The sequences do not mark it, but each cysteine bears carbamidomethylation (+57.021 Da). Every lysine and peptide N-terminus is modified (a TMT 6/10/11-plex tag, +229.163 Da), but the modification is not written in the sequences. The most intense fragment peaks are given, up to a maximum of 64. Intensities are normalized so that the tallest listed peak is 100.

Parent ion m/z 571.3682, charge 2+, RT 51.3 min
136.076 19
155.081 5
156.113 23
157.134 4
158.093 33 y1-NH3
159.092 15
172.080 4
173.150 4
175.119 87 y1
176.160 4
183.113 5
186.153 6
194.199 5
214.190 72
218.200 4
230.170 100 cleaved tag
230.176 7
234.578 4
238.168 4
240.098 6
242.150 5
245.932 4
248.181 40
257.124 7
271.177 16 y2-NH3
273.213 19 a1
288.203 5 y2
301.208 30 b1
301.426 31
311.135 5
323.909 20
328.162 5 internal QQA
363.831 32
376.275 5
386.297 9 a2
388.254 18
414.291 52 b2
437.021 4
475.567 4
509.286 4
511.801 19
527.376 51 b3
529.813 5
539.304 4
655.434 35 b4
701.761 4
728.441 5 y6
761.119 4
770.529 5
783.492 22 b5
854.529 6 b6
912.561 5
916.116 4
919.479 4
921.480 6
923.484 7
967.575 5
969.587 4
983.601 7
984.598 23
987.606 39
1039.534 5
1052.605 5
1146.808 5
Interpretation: ALLQQALR (prob. 99%)
Modified residues: only the fixed ones; Backbone bonds with an ion: 7 of 7; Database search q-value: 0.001; Order taken from the database: none

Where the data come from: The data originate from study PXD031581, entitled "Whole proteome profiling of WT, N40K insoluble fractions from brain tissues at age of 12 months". Species sampled: Mus musculus. Sample conditions: run type: fraction series; material: hippocampus; time: 12 months of age; extract: RIPA-insoluble fraction (8 M urea, 2% SDS); tmt mix: wild type and N40K transgenic; fraction: 34. The peptides result from digestion with trypsin. MS2 spectra: HCD, acquired on Q Exactive HF.